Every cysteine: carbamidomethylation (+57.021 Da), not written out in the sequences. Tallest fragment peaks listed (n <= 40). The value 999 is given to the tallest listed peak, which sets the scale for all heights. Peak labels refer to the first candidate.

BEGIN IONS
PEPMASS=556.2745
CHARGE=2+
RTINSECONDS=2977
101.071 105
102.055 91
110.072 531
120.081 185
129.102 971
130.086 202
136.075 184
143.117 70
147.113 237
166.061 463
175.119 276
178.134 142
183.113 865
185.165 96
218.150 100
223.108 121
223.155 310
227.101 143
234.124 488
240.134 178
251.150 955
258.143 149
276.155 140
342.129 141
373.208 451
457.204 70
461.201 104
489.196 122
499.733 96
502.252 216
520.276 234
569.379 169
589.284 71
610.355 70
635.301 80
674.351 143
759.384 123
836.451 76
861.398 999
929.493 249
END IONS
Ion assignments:
m/z 147.11: y1 +K
m/z 276.16: y2 +E
m/z 373.21: y3 +P
m/z 520.28: y4 +F
m/z 635.30: y5 +D
m/z 861.40: y7 +PE
m/z 499.73: y8++ +H
m/z 251.15: b2 +LH
m/z 129.10: y1-H2O
m/z 130.09: y1-NH3
m/z 258.14: y2-H2O
m/z 223.16: a2
m/z 227.10: int. PE
m/z 342.13: int. PED
m/z 489.20: int. PEDF
m/z 102.06: imm. E
m/z 110.07: imm. H
m/z 120.08: imm. F
ID: LHPEDFPEK (secure)
PTMs: none | Elemental formula: C51H74N12O16 | Calculated mass: 1110.5346 Da | Mass error: -0.1 ppm | Bond coverage: 7 of 8 | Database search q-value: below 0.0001 | Taxon: Mus musculus | Precursor neutral mass: 1110.534 Da | Order not fixed by the main ion series: P3-E4

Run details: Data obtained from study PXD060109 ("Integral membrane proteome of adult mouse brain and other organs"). This sample is of Mus musculus origin. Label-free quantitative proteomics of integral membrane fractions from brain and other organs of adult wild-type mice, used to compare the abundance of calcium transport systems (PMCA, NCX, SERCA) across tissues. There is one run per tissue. Sample conditions: genotype: wild type; material: lung; extract: integral membrane fraction (carbonate-extracted); time: adult. Digested with trypsin.